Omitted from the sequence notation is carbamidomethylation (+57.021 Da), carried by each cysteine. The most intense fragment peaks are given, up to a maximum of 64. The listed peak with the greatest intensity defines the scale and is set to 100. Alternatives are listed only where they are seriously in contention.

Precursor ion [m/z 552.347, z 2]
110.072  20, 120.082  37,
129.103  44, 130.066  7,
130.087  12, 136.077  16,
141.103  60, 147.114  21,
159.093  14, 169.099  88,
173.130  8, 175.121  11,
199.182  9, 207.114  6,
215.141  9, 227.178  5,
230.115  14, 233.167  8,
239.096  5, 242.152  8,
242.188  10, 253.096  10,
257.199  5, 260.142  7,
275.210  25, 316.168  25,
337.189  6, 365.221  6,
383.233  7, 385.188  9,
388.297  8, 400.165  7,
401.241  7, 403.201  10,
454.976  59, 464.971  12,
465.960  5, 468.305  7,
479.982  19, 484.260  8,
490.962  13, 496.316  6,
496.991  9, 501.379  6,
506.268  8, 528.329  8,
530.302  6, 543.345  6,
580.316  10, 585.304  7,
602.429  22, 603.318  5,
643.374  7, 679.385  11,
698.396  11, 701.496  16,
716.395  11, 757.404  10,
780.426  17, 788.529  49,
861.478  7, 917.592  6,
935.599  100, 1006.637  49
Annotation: [(147.114, "y1+ +K"), (275.210, "y2+ +K"), (388.297, "y3+ +I"), (501.379, "y4+ +L"), (602.429, "y5+ +T"), (701.496, "y6+ +V"), (788.529, "y7+ +S"), (935.599, "y8+ +F"), (468.305, "y8++"), (1006.637, "y9+ +A"), (169.099, "b2+ +PA"), (316.168, "b3+ +F"), (403.201, "b4+ +S"), (603.318, "b6+ +VT"), (129.103, "y1-H2O+"), (130.087, "y1-NH3+"), (257.199, "y2-H2O+"), (917.592, "y8-H2O+"), (385.188, "b4-H2O+"), (484.260, "b5-H2O+"), (585.304, "b6-H2O+"), (698.396, "b7-H2O+"), (141.103, "a2+"), (543.345, "parent-H2O++"), (199.182, "int LI-CO"), (215.141, "int TL"), (227.178, "int LI"), (242.188, "int IK"), (401.241, "int SVTL"), (120.082, "imm(F)")]
Sequences that fit:
1. PAFSVTLIKK [0.99]
Theoretical neutral mass: 1102.6750 Da | Taxon: Homo sapiens

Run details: Sample organism: Homo sapiens. For these spectra the fragmentation method was HCD.